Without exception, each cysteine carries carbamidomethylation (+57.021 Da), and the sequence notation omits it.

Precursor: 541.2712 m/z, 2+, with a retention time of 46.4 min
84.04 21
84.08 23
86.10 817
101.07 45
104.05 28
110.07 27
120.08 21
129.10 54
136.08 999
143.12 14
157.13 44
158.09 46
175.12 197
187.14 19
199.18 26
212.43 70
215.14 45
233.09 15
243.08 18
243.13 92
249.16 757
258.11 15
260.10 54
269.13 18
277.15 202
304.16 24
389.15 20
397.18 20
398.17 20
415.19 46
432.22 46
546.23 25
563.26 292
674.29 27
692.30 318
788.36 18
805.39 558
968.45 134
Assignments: y1 +R 175.12; y2 +E 304.16; y3 +Q 432.22; y4 +M 563.26; y5 +E 692.30; y6 +L 805.39; y7 +Y 968.45; b2 +LY 277.15; y1-17 158.09; y3-17 415.19; y4-17 546.23; y5-18 674.29; y6-17 788.36; a2 249.16; int. LE-28 215.14; int. LE 243.13; int. QE 258.11; int. MQ 260.10; int. EMQ 389.15; E-18 immonium 84.04; L/I immonium 86.10; Q immonium 101.07; M immonium 104.05; Y immonium 136.08
ID: LYLEMQER, 0.99
Monoisotopic mass: 1080.5274 Da
Precursor mass error: +0.4 ppm
Matched intensity: 93%
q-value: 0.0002
Order not fixed by the main ion series: none

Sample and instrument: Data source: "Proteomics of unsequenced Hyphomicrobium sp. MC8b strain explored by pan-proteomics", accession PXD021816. The sample is from Hyphomicrobium sp. MC8b. Cell pellets lysed in LDS buffer with bead beating; short SDS-PAGE, single gel band in-gel trypsin digestion; nanoLC C18 90-min gradient on Q Exactive HF, Top20 data-dependent HCD, label-free quantification. Recorded for this sample: strain: MC8b; material: cells; medium: mineral minimal medium; time: exponential phase; genome: PRJEB40967. Digestion enzyme: trypsin. The data come from Q Exactive HF.